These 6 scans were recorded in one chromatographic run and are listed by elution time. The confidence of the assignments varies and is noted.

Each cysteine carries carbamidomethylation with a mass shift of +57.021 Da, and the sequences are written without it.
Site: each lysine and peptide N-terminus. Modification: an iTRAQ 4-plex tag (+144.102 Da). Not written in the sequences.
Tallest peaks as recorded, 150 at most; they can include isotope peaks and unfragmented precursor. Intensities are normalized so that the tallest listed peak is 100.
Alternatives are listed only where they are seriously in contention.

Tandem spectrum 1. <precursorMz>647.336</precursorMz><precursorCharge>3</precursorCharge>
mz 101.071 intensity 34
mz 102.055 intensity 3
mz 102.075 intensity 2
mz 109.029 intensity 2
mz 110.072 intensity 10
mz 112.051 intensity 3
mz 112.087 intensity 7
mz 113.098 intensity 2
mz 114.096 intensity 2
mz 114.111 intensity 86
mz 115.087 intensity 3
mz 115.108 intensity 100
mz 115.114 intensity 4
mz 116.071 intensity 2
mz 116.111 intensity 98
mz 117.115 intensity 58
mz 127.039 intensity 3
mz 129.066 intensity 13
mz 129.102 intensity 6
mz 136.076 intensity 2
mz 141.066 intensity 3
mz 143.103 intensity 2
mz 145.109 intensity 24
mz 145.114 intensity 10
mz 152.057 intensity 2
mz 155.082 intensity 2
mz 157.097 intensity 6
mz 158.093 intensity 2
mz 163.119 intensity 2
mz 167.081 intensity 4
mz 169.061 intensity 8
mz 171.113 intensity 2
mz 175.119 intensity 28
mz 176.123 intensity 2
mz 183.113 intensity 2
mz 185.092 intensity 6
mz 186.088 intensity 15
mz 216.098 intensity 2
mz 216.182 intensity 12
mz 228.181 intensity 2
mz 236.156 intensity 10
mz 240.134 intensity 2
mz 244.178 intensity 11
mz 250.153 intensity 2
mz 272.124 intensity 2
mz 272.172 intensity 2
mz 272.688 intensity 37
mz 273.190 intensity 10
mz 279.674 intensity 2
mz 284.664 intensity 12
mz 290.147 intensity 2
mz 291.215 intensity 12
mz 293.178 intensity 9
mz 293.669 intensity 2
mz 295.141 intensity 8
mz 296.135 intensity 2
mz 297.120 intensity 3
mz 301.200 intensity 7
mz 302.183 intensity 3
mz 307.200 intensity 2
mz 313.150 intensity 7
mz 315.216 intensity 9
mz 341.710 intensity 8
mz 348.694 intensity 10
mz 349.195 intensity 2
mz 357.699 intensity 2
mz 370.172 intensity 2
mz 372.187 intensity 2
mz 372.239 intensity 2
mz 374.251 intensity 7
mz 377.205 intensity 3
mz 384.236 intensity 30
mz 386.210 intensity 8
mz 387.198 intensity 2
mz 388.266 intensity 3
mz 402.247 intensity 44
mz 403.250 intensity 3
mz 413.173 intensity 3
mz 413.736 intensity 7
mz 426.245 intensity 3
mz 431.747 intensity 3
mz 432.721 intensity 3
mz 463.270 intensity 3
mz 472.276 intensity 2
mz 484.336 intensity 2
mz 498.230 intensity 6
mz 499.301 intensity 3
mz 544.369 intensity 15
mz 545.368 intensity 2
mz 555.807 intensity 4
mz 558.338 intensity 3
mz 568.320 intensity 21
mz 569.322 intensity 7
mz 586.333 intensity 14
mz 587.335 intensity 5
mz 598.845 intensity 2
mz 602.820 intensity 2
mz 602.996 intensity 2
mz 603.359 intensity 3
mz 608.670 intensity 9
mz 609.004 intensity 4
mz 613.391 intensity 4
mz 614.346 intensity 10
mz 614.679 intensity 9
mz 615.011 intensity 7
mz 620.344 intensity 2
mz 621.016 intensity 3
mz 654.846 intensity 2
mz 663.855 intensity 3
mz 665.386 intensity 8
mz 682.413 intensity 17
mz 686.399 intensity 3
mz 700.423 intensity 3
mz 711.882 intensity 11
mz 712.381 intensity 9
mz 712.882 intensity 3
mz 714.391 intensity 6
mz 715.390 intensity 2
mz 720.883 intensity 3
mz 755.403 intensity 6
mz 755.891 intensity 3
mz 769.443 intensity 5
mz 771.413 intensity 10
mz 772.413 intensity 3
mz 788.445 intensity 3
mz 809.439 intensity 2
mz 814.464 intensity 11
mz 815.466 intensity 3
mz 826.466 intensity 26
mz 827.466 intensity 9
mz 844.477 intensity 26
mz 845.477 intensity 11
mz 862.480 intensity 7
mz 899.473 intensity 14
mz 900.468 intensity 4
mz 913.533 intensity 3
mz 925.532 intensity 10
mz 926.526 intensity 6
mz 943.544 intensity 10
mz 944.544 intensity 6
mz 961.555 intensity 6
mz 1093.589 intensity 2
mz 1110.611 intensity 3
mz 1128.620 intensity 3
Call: VASPSQGQVGSSS(+79.97)PKR
P(correct): 0.98
Monoisotopic mass: 1938.9768 Da
Explained intensity: 64%
Source protein: Plakophilin-4 (Pkp4, Q68FH0)
Observed mass: 1938.986 Da
Assignments: 175.12 y1, 544.37 y3, 272.69 y3²⁺, 244.18 b1, 315.22 b2, 402.25 b3, 499.30 b4, 586.33 b5, 714.39 b6, 771.41 b7, 899.47 b8, 158.09 y1-NH3, 613.39 y4-H3PO4, 307.20 y4-H3PO4²⁺, 700.42 y5-H3PO4, 844.48 y7-H3PO4, 943.54 y8-H3PO4, 472.28 y8-H3PO4²⁺, 1128.62 y10-H3PO4, 720.88 y13-H3PO4²⁺, 384.24 b3-H2O, 568.32 b5-H2O, 216.18 a1, 374.25 a3, 558.34 a5, 686.40 a6, 272.12 int SPS, 295.14 int PSQ-H2O, 313.15 int PSQ, 370.17 int PSQG, 372.19 int QVGS, 498.23 int PSQGQ, 101.07 imm(Q), 112.09 imm(R-NH3), 145.11 cleaved tag, 114.11 tag reporter, 115.11 tag reporter, 115.11 tag reporter, 116.11 tag reporter, 117.12 tag reporter, 102.08 imm(Q) M+1, 176.12 y1 M+1, 273.19 y3²⁺ M+1, 403.25 b3 M+1, 545.37 y3 M+1, 569.32 b5-H2O M+1, 587.34 b5 M+1, 715.39 b6 M+1, 772.41 b7 M+1, 845.48 y7-H3PO4 M+1, 900.47 b8 M+1, 944.54 y8-H3PO4 M+1

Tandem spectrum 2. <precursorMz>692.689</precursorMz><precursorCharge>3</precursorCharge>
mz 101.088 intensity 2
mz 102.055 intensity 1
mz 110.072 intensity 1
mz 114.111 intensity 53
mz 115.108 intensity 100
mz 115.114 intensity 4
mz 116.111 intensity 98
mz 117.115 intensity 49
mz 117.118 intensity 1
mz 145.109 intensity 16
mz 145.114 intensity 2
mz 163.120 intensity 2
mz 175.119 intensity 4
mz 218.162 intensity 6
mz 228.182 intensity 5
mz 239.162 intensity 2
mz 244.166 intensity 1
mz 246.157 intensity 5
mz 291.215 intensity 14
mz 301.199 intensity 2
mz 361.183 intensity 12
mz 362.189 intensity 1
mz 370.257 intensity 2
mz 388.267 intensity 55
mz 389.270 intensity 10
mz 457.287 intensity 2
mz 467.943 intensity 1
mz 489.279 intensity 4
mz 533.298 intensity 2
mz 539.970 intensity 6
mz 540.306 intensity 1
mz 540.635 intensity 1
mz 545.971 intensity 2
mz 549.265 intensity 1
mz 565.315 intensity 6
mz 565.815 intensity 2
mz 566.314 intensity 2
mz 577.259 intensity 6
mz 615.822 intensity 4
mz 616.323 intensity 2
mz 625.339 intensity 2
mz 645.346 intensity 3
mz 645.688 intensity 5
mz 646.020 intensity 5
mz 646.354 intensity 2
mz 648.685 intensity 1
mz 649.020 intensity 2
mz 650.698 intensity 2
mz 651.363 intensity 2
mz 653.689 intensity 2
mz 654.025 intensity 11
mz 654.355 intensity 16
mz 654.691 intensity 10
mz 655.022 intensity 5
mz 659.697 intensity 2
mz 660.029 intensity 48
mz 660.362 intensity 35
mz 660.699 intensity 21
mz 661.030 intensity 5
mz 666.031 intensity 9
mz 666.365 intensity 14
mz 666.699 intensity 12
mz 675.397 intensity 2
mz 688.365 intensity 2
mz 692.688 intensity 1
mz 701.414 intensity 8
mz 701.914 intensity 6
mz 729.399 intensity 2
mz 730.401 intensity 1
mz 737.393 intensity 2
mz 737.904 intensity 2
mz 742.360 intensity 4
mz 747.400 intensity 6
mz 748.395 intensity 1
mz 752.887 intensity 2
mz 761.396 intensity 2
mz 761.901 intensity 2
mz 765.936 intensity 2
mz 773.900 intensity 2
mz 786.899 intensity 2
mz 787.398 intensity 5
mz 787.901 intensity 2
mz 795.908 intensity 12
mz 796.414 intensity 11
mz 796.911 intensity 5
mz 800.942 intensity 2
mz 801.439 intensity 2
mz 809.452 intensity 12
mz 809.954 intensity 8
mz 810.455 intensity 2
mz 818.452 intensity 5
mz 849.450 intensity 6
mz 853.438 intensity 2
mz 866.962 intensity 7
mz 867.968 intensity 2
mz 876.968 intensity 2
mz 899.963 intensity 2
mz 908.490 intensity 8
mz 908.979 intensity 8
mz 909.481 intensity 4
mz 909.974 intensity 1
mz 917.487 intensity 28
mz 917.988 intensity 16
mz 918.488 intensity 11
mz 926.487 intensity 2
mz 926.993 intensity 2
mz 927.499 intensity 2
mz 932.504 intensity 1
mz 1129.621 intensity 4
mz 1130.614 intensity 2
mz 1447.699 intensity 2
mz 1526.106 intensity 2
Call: TDSEKPFRGSQS(+79.97)PK
P(correct): 0.98
Monoisotopic mass: 2075.0414 Da
Explained intensity: 70%
Source protein: Thyroid hormone receptor-associated protein 3 (Thrap3, Q569Z6)
Observed mass: 2075.045 Da
Assignments: 291.22 y1, 388.27 y2, 246.16 b1, 361.18 b2, 577.26 b4, 849.45 b5, 625.34 b8²⁺, 761.40 b11²⁺, 370.26 y2-H2O, 457.29 y3-H3PO4, 729.40 y6-H3PO4, 1129.62 y9-H3PO4, 565.32 y9-H3PO4²⁺, 701.41 y10-H3PO4²⁺, 765.94 y11-H3PO4²⁺, 809.45 y12-H3PO4²⁺, 866.96 y13-H3PO4²⁺, 688.37 b10-H2O²⁺, 752.89 b11-NH3²⁺, 795.91 b12-H3PO4²⁺, 218.16 a1, 549.27 a4, 660.03 parent-H3PO4³⁺, 692.69 parent³⁺, 489.28 int SEK, 102.06 imm(E), 145.11 cleaved tag, 114.11 tag reporter, 115.11 tag reporter, 115.11 tag reporter, 116.11 tag reporter, 117.12 tag reporter, 117.12 tag reporter, 362.19 b2 M+1, 389.27 y2 M+1, 565.82 y9-H3PO4²⁺ M+1, 566.31 y9-H3PO4²⁺ M+2, 660.36 parent-H3PO4³⁺ M+1, 660.70 parent-H3PO4³⁺ M+2, 661.03 parent-H3PO4³⁺ M+3, 701.91 y10-H3PO4²⁺ M+1, 730.40 y6-H3PO4 M+1, 761.90 b11²⁺ M+1, 796.41 b12-H3PO4²⁺ M+1, 796.91 b12-H3PO4²⁺ M+2, 809.95 y12-H3PO4²⁺ M+1, 810.46 y12-H3PO4²⁺ M+2

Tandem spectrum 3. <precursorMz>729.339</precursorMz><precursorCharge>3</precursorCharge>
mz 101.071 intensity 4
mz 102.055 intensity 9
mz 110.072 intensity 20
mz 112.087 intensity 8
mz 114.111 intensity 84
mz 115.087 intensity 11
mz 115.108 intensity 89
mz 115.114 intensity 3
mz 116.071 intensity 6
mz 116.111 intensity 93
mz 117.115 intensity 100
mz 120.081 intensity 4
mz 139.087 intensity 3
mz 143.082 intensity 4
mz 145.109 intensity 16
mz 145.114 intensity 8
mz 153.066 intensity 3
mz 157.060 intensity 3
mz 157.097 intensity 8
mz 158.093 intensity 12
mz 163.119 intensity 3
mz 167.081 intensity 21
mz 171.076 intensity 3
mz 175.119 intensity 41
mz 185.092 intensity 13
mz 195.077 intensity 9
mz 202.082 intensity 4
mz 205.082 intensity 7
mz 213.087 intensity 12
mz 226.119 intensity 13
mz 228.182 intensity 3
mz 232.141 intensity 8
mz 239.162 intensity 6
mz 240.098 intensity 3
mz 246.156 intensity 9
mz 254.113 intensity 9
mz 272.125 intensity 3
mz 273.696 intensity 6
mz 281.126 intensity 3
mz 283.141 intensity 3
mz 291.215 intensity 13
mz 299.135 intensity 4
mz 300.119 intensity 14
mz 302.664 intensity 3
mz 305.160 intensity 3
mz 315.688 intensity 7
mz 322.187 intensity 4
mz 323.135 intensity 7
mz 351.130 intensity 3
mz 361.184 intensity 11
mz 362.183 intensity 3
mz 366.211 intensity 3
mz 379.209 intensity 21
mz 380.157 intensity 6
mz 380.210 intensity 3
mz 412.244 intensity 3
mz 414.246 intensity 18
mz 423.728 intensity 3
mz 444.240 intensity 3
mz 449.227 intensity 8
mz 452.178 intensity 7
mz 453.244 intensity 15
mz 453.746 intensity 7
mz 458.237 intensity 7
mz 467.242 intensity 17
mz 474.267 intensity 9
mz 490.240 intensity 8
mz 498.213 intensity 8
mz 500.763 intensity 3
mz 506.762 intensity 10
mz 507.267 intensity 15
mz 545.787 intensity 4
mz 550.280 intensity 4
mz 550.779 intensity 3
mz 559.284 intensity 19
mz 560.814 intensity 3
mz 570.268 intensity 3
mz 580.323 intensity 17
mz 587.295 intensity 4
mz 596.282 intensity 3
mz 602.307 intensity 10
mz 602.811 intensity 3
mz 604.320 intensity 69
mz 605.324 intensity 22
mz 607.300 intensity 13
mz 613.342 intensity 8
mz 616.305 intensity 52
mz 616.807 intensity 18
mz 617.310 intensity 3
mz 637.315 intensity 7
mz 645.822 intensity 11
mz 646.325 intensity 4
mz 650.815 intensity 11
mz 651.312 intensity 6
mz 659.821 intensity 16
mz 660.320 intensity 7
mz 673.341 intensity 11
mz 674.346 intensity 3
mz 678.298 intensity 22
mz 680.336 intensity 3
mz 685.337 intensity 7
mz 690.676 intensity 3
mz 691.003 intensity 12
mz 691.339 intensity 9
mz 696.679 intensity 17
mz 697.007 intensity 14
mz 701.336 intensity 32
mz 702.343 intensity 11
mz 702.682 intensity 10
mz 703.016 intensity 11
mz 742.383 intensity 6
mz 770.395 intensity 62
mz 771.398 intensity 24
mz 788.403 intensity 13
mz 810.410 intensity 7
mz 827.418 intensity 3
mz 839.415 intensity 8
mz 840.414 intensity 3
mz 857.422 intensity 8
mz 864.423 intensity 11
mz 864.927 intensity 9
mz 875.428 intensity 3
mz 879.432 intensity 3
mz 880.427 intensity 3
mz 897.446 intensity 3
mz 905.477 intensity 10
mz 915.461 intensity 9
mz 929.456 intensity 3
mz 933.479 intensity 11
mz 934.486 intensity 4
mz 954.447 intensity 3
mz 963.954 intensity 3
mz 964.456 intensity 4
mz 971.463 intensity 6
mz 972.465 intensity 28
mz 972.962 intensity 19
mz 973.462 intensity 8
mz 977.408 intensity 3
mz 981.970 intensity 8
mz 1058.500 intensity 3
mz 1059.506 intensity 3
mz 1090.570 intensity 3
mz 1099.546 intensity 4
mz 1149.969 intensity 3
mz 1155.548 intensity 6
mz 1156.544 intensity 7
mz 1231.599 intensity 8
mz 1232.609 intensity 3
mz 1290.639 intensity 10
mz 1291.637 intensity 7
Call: SEIRESSPSNSPS(+79.97)PQGFR
P(correct): 0.80
Alternatives: SEIRESSPSNS(+79.97)PSPQGFR - 0.20
Source protein: Rab11 family-interacting protein 1 (Rab11fip1, Q9D620)
Observed mass: 2184.995 Da
Assignments for the first candidate: 175.12 y1, 322.19 y2, 379.21 y3, 507.27 y4, 604.32 y5, 302.66 y5²⁺, 232.14 b1, 361.18 b2, 474.27 b3, 315.69 b4²⁺, 423.73 b6²⁺, 933.48 b7, 467.24 b7²⁺, 559.28 b9²⁺, 1231.60 b10, 616.31 b10²⁺, 659.82 b11²⁺, 158.09 y1-NH3, 305.16 y2-NH3, 362.18 y3-NH3, 490.24 y4-NH3, 587.30 y5-NH3, 673.34 y6-H3PO4, 770.40 y7-H3PO4, 857.42 y8-H3PO4, 971.46 y9-H3PO4, 1058.50 y10-H3PO4, 1155.55 y11-H3PO4, 864.42 y16-H3PO4²⁺, 613.34 b4-NH3, 742.38 b5-NH3, 915.46 b7-H2O, 458.24 b7-H2O²⁺, 506.76 b8-H2O²⁺, 1099.55 b9-H2O, 550.28 b9-H2O²⁺, 607.30 b10-H2O²⁺, 650.82 b11-H2O²⁺, 905.48 a7, 696.68 parent-H3PO4³⁺, 157.10 int SP-CO, 167.08 int SP-H2O, 185.09 int SP, 202.08 int SN, 226.12 int PQ, 254.11 int SSP-H2O, 272.13 int SSP, 281.13 int PSN-H2O, 283.14 int PQG, 299.14 int PSN, 101.07 imm(Q), 102.06 imm(E), 112.09 imm(R-NH3), 120.08 imm(F), 145.11 cleaved tag, 114.11 tag reporter, 115.11 tag reporter, 115.11 tag reporter, 116.11 tag reporter, 117.12 tag reporter, 380.21 y3 M+1, 550.78 b9-H2O²⁺ M+1, 605.32 y5 M+1, 616.81 b10²⁺ M+1, 617.31 b10²⁺ M+2, 651.31 b11-H2O²⁺ M+1, 660.32 b11²⁺ M+1, 674.35 y6-H3PO4 M+1, 771.40 y7-H3PO4 M+1, 864.93 y16-H3PO4²⁺ M+1, 934.49 b7 M+1, 1059.51 y10-H3PO4 M+1, 1156.54 y11-H3PO4 M+1, 1232.61 b10 M+1

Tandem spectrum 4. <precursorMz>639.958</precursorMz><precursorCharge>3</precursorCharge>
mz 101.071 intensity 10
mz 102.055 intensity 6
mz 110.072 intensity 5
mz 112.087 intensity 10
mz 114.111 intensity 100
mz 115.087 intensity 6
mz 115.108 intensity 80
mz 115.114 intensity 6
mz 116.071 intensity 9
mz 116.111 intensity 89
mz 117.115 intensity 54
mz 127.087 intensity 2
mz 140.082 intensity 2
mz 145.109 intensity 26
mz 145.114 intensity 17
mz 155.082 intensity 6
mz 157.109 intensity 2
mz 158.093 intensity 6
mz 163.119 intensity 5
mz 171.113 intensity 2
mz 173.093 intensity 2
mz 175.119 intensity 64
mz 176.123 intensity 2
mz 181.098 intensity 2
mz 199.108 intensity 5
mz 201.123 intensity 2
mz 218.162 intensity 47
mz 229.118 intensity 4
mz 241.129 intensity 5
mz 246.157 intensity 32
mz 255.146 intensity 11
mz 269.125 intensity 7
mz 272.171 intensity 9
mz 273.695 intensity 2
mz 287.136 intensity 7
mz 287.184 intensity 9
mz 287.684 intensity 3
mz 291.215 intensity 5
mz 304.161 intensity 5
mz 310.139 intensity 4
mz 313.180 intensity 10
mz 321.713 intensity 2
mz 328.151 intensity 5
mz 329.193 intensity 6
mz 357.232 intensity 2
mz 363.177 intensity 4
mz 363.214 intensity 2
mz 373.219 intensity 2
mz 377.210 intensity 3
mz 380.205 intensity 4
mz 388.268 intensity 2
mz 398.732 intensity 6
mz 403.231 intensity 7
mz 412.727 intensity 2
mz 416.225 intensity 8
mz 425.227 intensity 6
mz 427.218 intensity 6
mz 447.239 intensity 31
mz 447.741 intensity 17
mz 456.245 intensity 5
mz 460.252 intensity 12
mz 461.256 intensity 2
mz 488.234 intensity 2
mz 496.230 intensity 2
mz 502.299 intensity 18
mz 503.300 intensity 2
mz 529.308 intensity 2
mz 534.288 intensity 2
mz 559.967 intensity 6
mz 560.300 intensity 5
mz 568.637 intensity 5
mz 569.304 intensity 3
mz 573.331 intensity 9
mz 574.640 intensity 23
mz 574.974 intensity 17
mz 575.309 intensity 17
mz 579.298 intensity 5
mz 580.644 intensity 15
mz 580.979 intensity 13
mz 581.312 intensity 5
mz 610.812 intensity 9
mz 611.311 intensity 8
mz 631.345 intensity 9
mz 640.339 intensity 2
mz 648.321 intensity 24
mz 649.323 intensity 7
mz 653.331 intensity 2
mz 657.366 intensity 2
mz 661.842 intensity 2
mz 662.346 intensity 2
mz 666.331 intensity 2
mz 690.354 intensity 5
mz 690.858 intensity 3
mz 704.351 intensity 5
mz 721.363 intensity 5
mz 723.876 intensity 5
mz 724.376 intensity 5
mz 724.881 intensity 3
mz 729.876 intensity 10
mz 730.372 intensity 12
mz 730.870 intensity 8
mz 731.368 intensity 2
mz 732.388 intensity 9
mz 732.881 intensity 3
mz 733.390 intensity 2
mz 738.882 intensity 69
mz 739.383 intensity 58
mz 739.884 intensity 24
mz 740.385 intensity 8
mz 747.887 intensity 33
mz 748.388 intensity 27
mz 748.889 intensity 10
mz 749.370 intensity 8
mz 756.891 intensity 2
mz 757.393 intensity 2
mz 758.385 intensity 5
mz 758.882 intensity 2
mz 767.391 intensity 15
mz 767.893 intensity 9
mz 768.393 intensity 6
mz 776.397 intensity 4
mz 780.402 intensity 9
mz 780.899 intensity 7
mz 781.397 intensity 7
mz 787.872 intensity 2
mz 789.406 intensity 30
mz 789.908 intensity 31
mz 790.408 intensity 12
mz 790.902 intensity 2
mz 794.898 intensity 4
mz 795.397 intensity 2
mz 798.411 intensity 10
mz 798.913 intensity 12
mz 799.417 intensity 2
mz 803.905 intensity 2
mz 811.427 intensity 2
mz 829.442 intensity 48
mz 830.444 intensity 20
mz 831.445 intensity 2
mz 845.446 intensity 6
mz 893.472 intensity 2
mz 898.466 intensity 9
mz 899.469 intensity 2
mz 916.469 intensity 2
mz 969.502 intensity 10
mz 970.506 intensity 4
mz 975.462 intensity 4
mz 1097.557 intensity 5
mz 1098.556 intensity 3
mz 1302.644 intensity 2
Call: TPGS(+79.97)RQAS(+79.97)PTEVVER
P(correct): 0.60
Alternatives: T(+79.97)PGSRQAS(+79.97)PTEVVER - 0.35
Source protein: Pumilio homolog 2 (Pum2, Q80U58)
Observed mass: 1916.852 Da
Assignments for the first candidate: 175.12 y1, 304.16 y2, 403.23 y3, 502.30 y4, 631.35 y5, 732.39 y6, 829.44 y7, 246.16 b1, 157.11 y1-H2O, 158.09 y1-NH3, 287.14 y2-NH3, 811.43 y7-H2O, 898.47 y8-H3PO4, 969.50 y9-H3PO4, 1097.56 y10-H3PO4, 787.87 y14-H3PO4²⁺, 313.18 b5-H3PO4²⁺, 377.21 b6-H3PO4²⁺, 412.73 b7-H3PO4²⁺, 496.23 b8-H3PO4²⁺, 218.16 a1, 310.14 int PTE-H2O, 328.15 int PTE, 427.22 int PTEV, 101.07 imm(Q), 102.06 imm(E), 112.09 imm(R-NH3), 145.11 cleaved tag, 114.11 tag reporter, 115.11 tag reporter, 115.11 tag reporter, 116.11 tag reporter, 117.12 tag reporter, 176.12 y1 M+1, 503.30 y4 M+1, 733.39 y6 M+1, 830.44 y7 M+1, 831.45 y7 M+2, 899.47 y8-H3PO4 M+1, 970.51 y9-H3PO4 M+1, 1098.56 y10-H3PO4 M+1

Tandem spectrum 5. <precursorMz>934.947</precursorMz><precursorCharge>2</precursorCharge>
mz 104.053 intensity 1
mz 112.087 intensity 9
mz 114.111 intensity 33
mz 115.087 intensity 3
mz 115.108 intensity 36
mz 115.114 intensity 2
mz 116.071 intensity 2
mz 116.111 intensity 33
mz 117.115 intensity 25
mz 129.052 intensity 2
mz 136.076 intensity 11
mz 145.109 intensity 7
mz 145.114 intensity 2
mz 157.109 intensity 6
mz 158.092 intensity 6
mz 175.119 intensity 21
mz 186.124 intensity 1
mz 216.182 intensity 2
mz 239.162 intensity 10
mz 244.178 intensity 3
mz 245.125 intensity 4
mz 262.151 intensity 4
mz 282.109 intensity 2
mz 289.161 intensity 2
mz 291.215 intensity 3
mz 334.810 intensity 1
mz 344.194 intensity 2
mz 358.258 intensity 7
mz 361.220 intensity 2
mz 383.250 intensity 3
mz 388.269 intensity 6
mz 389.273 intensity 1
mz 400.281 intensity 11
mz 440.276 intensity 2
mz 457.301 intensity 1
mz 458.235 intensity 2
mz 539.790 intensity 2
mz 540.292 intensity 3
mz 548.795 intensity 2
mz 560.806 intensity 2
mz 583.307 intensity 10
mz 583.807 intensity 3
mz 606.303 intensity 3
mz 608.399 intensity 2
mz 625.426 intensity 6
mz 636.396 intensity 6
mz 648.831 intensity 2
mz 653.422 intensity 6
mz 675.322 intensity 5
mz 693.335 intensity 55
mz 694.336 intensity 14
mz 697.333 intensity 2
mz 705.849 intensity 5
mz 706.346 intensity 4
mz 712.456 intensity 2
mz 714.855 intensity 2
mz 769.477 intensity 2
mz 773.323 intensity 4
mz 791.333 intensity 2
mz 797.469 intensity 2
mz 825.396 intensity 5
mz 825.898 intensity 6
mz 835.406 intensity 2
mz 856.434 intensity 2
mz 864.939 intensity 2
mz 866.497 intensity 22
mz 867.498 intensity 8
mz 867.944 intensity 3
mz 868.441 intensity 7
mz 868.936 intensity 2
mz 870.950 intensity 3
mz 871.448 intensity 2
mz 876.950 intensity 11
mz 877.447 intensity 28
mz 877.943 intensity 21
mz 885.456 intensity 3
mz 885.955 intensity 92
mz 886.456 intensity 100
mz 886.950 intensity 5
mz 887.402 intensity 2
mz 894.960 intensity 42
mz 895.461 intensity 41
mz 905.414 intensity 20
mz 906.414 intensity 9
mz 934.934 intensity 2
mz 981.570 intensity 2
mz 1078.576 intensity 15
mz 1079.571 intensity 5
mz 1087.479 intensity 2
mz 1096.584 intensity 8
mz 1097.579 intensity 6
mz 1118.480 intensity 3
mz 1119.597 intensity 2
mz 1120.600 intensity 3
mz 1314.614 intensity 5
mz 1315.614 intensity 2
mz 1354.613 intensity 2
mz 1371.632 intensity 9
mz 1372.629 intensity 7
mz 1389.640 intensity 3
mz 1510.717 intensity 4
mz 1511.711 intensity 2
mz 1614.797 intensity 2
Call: VRGPVSGS(+79.97)PDSMNVSR
P(correct): 0.98
Monoisotopic mass: 1867.8733 Da
Explained intensity: 69%
Source protein: Inhibitor of nuclear factor kappa-B kinase subunit beta (Ikbkb, O88351)
Observed mass: 1867.879 Da
Assignments: 175.12 y1, 262.15 y2, 361.22 y3, 606.30 y5, 693.34 y6, 905.41 y8, 244.18 b1, 400.28 b2, 457.30 b3, 653.42 b5, 797.47 b7, 157.11 y1-H2O, 158.09 y1-NH3, 245.13 y2-NH3, 344.19 y3-NH3, 458.24 y4-NH3, 675.32 y6-H2O, 791.33 y7-NH3, 887.40 y8-H2O, 1118.48 y11-H3PO4, 1314.61 y13-H3PO4, 1371.63 y14-H3PO4, 383.25 b2-NH3, 440.28 b3-NH3, 636.40 b5-NH3, 866.50 b8-H3PO4, 1078.58 b10-H3PO4, 539.79 b10-H3PO4²⁺, 583.31 b11-H3PO4²⁺, 648.83 b12-H3PO4²⁺, 705.85 b13-H3PO4²⁺, 216.18 a1, 625.43 a5, 769.48 a7, 885.96 parent-H3PO4²⁺, 104.05 imm(M), 112.09 imm(R-NH3), 145.11 cleaved tag, 114.11 tag reporter, 115.11 tag reporter, 115.11 tag reporter, 116.11 tag reporter, 117.12 tag reporter, 540.29 b10-H3PO4²⁺ M+1, 583.81 b11-H3PO4²⁺ M+1, 694.34 y6 M+1, 706.35 b13-H3PO4²⁺ M+1, 867.50 b8-H3PO4 M+1, 886.46 parent-H3PO4²⁺ M+1, 886.95 parent-H3PO4²⁺ M+2, 906.41 y8 M+1, 1079.57 b10-H3PO4 M+1, 1315.61 y13-H3PO4 M+1, 1372.63 y14-H3PO4 M+1

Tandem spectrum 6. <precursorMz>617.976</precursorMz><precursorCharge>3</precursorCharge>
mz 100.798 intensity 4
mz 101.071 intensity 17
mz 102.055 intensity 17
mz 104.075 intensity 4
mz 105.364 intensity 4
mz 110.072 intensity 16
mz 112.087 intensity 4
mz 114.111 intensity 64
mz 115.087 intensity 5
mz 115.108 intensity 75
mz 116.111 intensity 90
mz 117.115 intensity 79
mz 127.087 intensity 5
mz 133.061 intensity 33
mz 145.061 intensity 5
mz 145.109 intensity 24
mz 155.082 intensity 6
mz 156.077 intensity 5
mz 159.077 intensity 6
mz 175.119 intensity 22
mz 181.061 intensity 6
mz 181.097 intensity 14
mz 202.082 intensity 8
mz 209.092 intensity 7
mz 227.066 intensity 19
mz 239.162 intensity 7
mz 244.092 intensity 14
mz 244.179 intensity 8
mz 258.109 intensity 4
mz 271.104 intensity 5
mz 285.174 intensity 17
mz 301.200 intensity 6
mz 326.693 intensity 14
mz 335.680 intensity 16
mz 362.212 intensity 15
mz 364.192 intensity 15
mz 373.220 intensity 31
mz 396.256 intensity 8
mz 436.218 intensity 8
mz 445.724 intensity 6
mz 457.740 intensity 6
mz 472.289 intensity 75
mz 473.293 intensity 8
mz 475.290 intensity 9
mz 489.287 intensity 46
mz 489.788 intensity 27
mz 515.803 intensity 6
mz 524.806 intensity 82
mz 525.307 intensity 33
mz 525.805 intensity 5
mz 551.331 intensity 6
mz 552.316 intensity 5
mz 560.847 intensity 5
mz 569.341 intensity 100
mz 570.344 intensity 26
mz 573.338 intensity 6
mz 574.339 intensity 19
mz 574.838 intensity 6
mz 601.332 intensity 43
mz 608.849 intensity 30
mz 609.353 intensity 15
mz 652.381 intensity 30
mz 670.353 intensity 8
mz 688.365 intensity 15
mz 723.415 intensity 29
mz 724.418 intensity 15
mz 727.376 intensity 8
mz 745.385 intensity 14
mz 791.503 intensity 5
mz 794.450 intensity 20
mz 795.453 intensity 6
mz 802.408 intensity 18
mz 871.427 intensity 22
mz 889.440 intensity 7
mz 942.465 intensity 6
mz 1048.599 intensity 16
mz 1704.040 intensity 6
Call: VEVESGGSAAAT(+79.97)PPLSR
P(correct): 0.90
Monoisotopic mass: 1850.8897 Da
Explained intensity: 63%
Source protein: TSC22 domain family protein 4 (Tsc22d4, Q9EQN3)
Observed mass: 1850.906 Da
Assignments: 175.12 y1, 569.34 y5, 285.17 y5²⁺, 244.18 b1, 373.22 b2, 472.29 b3, 601.33 b4, 688.37 b5, 745.39 b6, 802.41 b7, 889.44 b8, 551.33 y5-H2O, 552.32 y5-NH3, 652.38 y6-H3PO4, 326.69 y6-H3PO4²⁺, 723.42 y7-H3PO4, 362.21 y7-H3PO4²⁺, 794.45 y8-H3PO4, 670.35 b5-H2O, 727.38 b6-H2O, 871.43 b8-H2O, 942.47 b9-H2O, 573.34 a4, 145.06 int SG, 159.08 int SA, 202.08 int SGG, 102.06 imm(E), 112.09 imm(R-NH3), 145.11 cleaved tag, 114.11 tag reporter, 115.11 tag reporter, 116.11 tag reporter, 117.12 tag reporter, 473.29 b3 M+1, 570.34 y5 M+1, 724.42 y7-H3PO4 M+1, 795.45 y8-H3PO4 M+1

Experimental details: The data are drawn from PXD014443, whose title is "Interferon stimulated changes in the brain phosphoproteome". The biological material was derived from Mus musculus. Recorded for this sample: material: primary astrocytes; extract: singly phosphorylated peptides; fraction: 2. The digesting enzyme was trypsin. MS/MS acquired on Q Exactive.